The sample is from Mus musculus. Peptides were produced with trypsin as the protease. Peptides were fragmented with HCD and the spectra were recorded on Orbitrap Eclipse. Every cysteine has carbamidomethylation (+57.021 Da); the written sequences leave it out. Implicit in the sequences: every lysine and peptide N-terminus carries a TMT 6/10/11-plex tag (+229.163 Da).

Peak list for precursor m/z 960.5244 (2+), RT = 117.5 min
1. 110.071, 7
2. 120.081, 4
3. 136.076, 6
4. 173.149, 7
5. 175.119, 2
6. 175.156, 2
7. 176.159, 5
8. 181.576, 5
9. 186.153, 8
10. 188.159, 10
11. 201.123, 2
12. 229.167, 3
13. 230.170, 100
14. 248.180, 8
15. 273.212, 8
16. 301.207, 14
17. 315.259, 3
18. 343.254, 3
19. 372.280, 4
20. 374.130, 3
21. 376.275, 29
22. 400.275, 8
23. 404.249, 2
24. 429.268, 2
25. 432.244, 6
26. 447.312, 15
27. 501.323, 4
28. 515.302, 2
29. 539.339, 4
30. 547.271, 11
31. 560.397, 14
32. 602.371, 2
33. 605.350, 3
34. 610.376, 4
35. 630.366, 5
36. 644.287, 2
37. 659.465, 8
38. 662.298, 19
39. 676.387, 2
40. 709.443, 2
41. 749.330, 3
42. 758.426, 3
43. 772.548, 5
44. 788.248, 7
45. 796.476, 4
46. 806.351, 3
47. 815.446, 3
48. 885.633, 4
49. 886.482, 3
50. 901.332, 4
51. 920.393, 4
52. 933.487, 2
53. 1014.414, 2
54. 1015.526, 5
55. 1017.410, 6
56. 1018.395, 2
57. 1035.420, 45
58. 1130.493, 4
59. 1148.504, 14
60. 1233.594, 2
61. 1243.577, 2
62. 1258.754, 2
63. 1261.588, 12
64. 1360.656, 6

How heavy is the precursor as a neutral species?
1919.034 Da [(m/z − 1.00728) × 2].

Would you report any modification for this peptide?
Yes - oxidation on W1.

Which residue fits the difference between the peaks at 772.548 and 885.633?
A difference of 113.085 is observed; it matches leucine or isoleucine (L/I), residue mass 113.084.

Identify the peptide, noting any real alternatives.
1. W[+15.9949]DDSGNDIIVLAK: 0.90

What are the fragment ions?
230.170  cleaved tag
374.130  internal DSGN
376.275  y_1+
404.249  a_1+
432.244  b_1+
447.312  y_2+
547.271  b_2+
560.397  y_3+
644.287  b_3-H2O+
659.465  y_4+
662.298  b_3+
749.330  b_4+
772.548  y_5+
806.351  b_5+
885.633  y_6+
920.393  b_6+
1017.410  b_7-H2O+
1018.395  b_7-NH3+
1035.420  b_7+
1130.493  b_8-H2O+
1148.504  b_8+
1233.594  a_9+
1243.577  b_9-H2O+
1258.754  y_10+
1261.588  b_9+
1360.656  b_10+

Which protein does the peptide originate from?
Catenin alpha-1 (Ctnna1, P26231), residues 705 to 717; number of other genes with the same peptide: 1.

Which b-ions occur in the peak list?
b1, b2, b3, b4, b5, b6, b7, b8, b9 and b10.